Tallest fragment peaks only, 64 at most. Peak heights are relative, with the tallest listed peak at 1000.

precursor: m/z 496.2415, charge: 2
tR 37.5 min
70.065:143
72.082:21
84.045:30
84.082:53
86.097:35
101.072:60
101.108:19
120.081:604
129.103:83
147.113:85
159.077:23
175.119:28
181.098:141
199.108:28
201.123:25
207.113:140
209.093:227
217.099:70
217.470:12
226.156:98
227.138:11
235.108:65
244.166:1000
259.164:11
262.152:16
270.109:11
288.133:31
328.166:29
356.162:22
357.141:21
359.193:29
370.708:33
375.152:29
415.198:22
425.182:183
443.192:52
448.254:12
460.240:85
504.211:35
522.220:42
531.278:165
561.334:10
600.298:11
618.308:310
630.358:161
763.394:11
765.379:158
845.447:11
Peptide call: EPFSATDPK (prob. 0.99)
Mods: none; Formula: C44H66N10O16; Theoretical neutral mass: 990.4658 Da; Precursor mass error: +2.6 ppm; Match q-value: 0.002; Organism: Homo sapiens
Peak labels:
  70.065 immonium P
  84.045 immonium E-H2O
  84.082 immonium K-NH3
  101.108 immonium K
  120.081 immonium F
  129.103 y1-H2O
  147.113 y1
  159.077 internal SA
  199.108 a2
  207.113 internal FS-CO
  209.093 b2-H2O
  217.099 internal FS-H2O
  226.156 y2-H2O
  227.138 y2-NH3
  235.108 internal FS
  244.166 y2
  356.162 b3-H2O
  359.193 y3
  375.152 internal SATD
  443.192 b4-H2O
  460.240 y4
  531.278 y5
  600.298 y6-H2O
  618.308 y6
  765.379 y7

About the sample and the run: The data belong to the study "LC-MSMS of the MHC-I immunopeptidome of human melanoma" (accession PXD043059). Material from Homo sapiens was analysed. Sample details: extract: MHC class I immunoprecipitated peptides. The spectra come from peptides that were not subjected to protease digestion. The instrument in this experiment was orbitrap.